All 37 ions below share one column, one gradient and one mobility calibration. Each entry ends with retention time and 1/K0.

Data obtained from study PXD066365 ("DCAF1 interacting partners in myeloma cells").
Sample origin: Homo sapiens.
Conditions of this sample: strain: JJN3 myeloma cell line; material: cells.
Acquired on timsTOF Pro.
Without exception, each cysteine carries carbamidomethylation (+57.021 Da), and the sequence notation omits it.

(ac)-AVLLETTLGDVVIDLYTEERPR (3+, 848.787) RT 119.2 min; 1/K0 = 1.053
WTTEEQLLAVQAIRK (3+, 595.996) RT 80.1 min; 1/K0 = 0.867
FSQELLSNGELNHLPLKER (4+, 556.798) RT 79.4 min; 1/K0 = 0.836
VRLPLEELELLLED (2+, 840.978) RT 116.2 min; 1/K0 = 1.083
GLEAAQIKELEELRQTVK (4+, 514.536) RT 82.6 min; 1/K0 = 0.788
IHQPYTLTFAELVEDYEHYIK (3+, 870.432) RT 108.8 min; 1/K0 = 1.092
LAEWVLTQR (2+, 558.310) RT 72.5 min; 1/K0 = 0.865
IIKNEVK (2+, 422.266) RT 11.4 min; 1/K0 = 0.781
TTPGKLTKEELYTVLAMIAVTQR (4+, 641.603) RT 105.5 min; 1/K0 = 0.908
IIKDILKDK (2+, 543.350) RT 40.5 min; 1/K0 = 0.881
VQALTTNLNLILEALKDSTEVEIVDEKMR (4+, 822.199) RT 113.6 min; 1/K0 = 1.032
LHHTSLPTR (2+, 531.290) RT 33.3 min; 1/K0 = 0.877
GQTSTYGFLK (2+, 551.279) RT 56.3 min; 1/K0 = 0.852
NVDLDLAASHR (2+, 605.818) RT 49.2 min; 1/K0 = 0.913
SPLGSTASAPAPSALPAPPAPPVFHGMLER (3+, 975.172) RT 95.4 min; 1/K0 = 1.050
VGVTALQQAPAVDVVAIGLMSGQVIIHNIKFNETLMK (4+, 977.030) RT 117.5 min; 1/K0 = 1.154
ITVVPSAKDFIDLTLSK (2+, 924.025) RT 99.8 min; 1/K0 = 1.149
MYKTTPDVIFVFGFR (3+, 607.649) RT 100.7 min; 1/K0 = 0.913
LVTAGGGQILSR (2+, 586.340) RT 53.8 min; 1/K0 = 0.884
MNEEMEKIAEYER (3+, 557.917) RT 63.1 min; 1/K0 = 0.834
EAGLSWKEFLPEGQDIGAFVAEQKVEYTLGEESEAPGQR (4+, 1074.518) RT 108.3 min; 1/K0 = 1.199
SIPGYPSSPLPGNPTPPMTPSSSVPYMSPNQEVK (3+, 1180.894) RT 95.3 min; 1/K0 = 1.083
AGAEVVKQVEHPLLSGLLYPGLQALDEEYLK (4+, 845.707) RT 108.5 min; 1/K0 = 1.124
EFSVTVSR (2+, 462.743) RT 50.0 min; 1/K0 = 0.798
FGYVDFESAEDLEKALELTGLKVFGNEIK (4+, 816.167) RT 116.8 min; 1/K0 = 1.063
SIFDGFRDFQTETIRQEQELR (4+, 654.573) RT 97.0 min; 1/K0 = 0.856
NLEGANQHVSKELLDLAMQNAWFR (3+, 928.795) RT 103.3 min; 1/K0 = 1.033
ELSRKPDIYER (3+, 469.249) RT 36.7 min; 1/K0 = 0.768
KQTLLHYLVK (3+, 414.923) RT 53.3 min; 1/K0 = 0.730
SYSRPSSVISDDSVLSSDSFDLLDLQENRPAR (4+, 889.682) RT 97.9 min; 1/K0 = 0.996
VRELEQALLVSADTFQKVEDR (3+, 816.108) RT 94.1 min; 1/K0 = 1.053
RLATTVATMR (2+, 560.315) RT 38.3 min; 1/K0 = 0.904
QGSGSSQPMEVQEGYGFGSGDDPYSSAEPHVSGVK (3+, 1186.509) RT 80.1 min; 1/K0 = 1.064
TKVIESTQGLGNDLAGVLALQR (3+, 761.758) RT 94.3 min; 1/K0 = 1.003
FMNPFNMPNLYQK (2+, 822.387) RT 98.4 min; 1/K0 = 1.049
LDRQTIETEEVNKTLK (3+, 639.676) RT 50.8 min; 1/K0 = 0.911
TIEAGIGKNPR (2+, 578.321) RT 34.2 min; 1/K0 = 0.880